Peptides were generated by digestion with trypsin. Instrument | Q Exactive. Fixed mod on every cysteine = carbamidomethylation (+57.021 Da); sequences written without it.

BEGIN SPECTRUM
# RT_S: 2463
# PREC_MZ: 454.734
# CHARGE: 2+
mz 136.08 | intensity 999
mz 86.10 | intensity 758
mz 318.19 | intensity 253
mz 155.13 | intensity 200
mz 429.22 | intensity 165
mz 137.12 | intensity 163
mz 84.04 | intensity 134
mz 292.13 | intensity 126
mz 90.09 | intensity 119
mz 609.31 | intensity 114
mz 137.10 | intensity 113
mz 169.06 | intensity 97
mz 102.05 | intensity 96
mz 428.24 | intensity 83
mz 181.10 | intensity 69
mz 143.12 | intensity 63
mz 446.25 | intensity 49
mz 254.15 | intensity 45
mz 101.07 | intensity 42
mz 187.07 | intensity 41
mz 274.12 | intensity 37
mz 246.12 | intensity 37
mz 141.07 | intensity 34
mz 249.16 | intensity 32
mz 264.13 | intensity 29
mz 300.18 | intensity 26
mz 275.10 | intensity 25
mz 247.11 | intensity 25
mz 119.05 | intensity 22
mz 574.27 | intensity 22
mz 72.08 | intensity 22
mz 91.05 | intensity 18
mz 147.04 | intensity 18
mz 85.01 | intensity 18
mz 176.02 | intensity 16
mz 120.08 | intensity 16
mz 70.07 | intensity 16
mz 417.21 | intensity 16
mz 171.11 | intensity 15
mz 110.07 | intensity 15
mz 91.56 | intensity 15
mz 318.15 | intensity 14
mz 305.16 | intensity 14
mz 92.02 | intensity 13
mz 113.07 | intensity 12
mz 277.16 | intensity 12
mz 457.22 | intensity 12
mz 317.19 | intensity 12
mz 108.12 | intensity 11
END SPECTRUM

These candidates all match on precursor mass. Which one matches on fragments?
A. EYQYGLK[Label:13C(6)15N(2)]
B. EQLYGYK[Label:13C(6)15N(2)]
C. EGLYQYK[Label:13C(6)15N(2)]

It is C, EGLYQYK[Label:13C(6)15N(2)]. Tally of matched b and y ions: 1 for A, 2 for B and 6 for C.

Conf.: secure
Annotation: 155.13 -> y1, 318.19 -> y2, 446.25 -> y3, 609.31 -> y4, 305.16 -> y4^2, 187.07 -> b2, 137.12 -> y1-18, 300.18 -> y2-18, 428.24 -> y3-18, 429.22 -> y3-17, 169.06 -> b2-18, 102.05 -> a1, 143.12 -> GL-28 internal, 171.11 -> GL internal, 249.16 -> LY-28 internal, 264.13 -> YQ-28 internal, 277.16 -> LY internal, 292.13 -> YQ internal, 84.04 -> immonium E-18, 86.10 -> immonium L/I, 101.07 -> immonium Q, 136.08 -> immonium Y